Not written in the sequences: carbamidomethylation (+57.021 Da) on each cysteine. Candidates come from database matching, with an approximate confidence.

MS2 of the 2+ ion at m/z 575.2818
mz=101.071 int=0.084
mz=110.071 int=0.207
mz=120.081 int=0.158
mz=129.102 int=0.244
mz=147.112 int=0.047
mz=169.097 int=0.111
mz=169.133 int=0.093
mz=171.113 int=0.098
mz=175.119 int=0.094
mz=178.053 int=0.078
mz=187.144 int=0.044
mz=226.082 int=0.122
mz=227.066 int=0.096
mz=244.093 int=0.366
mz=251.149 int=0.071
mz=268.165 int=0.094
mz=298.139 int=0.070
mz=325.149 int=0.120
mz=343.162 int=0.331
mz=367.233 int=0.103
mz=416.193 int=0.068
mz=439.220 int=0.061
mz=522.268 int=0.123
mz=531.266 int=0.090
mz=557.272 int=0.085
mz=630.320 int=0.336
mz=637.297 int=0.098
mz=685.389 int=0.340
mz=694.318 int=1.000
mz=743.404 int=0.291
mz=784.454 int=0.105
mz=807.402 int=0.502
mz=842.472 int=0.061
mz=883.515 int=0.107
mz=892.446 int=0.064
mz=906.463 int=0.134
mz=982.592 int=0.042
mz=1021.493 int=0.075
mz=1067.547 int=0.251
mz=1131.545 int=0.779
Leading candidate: QDVLGDLM(ox)SR 99%
PTMs: oxidation on M8
Explained intensity: 55%
Backbone bonds with an ion: 7 of 9
Protein match: Trigger factor (tig, P0A851)
Order not shown by the fragments: L7-S9
Marked peaks:
mz=101.071 int=0.084 [a(1)]
mz=110.071 int=0.207 [?]
mz=120.081 int=0.158 [?]
mz=129.102 int=0.244 [?]
mz=147.112 int=0.047 [?]
mz=169.097 int=0.111 [?]
mz=169.133 int=0.093 [?]
mz=171.113 int=0.098 [int(LG)]
mz=175.119 int=0.094 [y(1)]
mz=178.053 int=0.078 [?]
mz=187.144 int=0.044 [?]
mz=226.082 int=0.122 [b(2)-H2O]
mz=227.066 int=0.096 [b(2)-NH3]
mz=244.093 int=0.366 [b(2)]
mz=251.149 int=0.071 [?]
mz=268.165 int=0.094 [?]
mz=298.139 int=0.070 [?]
mz=325.149 int=0.120 [b(3)-H2O]
mz=343.162 int=0.331 [b(3)]
mz=367.233 int=0.103 [?]
mz=416.193 int=0.068 [?]
mz=439.220 int=0.061 [b(4)-NH3]
mz=522.268 int=0.123 [y(4)]
mz=531.266 int=0.090 [?]
mz=557.272 int=0.085 [?]
mz=630.320 int=0.336 [y(6)-CH4SO]
mz=637.297 int=0.098 [y(5)]
mz=685.389 int=0.340 [?]
mz=694.318 int=1.000 [y(6)]
mz=743.404 int=0.291 [y(7)-CH4SO]
mz=784.454 int=0.105 [?]
mz=807.402 int=0.502 [y(7)]
mz=842.472 int=0.061 [y(8)-CH4SO]
mz=883.515 int=0.107 [?]
mz=892.446 int=0.064 [?]
mz=906.463 int=0.134 [y(8)]
mz=982.592 int=0.042 [?]
mz=1021.493 int=0.075 [y(9)]
mz=1067.547 int=0.251 [?]
mz=1131.545 int=0.779 [?]

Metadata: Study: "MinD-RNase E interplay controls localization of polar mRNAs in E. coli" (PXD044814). The sample originates from Escherichia coli. The study asks which proteins localize E. coli mRNAs to the cell poles. Polar transcripts tagged with MS2 binding sites, or an untagged binding-site control, were expressed in a minicell-producing strain. Proteins bound to MS2-GFP were pulled down from purified minicells with anti-GFP and identified by LC-MS/MS. Experimental condition: strain: chi1488 (minicell-producing); material: minicells (cell poles); extract: anti-GFP pull-down of MS2-GFP-bound RNA, on-bead tryptic digest. Proteins were digested with trypsin. Instrument used: Q Exactive Plus. Charge deconvolution was applied to those fragments whose charge was readable.